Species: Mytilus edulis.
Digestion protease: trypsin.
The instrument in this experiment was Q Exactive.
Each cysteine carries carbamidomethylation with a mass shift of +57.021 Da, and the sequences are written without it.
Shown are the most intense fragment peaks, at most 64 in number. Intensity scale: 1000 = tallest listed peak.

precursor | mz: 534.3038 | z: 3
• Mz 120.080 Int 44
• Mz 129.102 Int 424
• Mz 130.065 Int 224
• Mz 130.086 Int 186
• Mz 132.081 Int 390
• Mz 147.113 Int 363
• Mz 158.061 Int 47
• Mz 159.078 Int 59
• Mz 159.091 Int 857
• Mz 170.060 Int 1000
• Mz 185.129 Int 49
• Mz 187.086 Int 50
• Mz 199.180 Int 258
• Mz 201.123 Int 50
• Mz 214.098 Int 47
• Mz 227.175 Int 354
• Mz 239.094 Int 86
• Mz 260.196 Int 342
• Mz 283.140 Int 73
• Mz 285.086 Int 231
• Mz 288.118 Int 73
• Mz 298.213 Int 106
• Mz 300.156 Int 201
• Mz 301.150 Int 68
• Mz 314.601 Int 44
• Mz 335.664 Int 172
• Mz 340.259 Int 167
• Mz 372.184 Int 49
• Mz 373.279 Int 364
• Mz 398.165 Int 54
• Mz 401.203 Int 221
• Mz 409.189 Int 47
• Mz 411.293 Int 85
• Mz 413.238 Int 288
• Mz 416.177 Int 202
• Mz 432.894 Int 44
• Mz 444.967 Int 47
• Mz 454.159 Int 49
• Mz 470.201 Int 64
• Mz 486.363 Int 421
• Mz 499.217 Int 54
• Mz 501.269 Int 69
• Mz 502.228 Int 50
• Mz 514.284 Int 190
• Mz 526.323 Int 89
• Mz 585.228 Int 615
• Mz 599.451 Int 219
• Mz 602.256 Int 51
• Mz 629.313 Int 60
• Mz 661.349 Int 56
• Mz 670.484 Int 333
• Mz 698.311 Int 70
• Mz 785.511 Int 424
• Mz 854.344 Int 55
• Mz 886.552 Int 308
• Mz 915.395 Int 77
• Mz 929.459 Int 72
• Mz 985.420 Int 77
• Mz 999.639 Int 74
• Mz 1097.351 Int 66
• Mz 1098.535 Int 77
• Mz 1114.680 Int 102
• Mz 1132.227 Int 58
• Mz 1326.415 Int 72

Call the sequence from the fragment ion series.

Given a precursor m/z of 534.3038 and a charge of 3+, the neutral mass equals 1599.890 Da.

y series read C-terminus first; origin at water plus a proton (19.018):
y1 147.113: +128.095 = K
y2 260.196: +113.083 = L/I
y3 373.279: +113.083 = L/I
y4 486.363: +113.084 = L/I
y5 599.451: +113.088 = L/I
y6 670.484: +71.033 = A
y7 785.511: +115.027 = D
y8 886.552: +101.041 = T
y9 999.639: +113.087 = L/I
Step from the last y ion to MH+: 601.26 = a stretch of undetermined residues

What the steps support is [601.26]LTDALLLLK; they leave the rest open. Leu and Ile weigh the same, so both are written L.

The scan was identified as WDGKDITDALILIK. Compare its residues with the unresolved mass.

WDGKD accounts for the 601.26 gap (calc. 601.250).
Whole peptide: calculated 1599.887 Da, measured 1599.890.

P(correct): 99%
Ions assigned: y1 147.113; y2 260.196; y3 373.279; y4 486.363; y5 599.451; y6 670.484; y7 785.511; y8 886.552; y9 999.639; b5 602.256; y1-H2O 129.102; y1-NH3 130.086; b4-NH3 470.201; b5-NH3 585.228; b6-NH3 698.311; b9-NH3 985.420; int(AL) 185.129; int(LI-CO) 199.180; int(LI) 227.175; int(TDA) 288.118; int(ALI) 298.213; int(DAL) 300.156; int(DGK) 301.150; int(LIL) 340.259; int(ITDA) 401.203; int(ALIL) 411.293; int(DALI) 413.238; int(DGKD) 416.177; immonium W 159.091